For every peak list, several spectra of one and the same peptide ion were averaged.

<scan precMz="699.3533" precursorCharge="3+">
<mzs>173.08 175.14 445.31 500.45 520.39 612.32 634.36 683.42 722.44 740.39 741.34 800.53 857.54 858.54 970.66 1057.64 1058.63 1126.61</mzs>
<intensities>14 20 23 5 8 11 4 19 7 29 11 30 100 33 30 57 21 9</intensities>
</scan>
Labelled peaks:
- y1, 175.14
- y4, 445.31
- b5, 612.32
- b6, 683.42
- b7-18, 722.44
- b7, 740.39
- b7 M+1, 741.34
- y7, 800.53
- y8, 857.54
- y8 M+1, 858.54
- y9, 970.66
- y10, 1057.64
- y10 M+1, 1058.63
- b10, 1126.61
Suggested sequence: MHNTQAGWLSLGNQLNGVR (confidence 0.99)
Modified residues: none

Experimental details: Sample organism: Zea mays. The data were collected using HCD fragmentation. Fragments were measured at unit resolution, so match them within 0.5 m/z.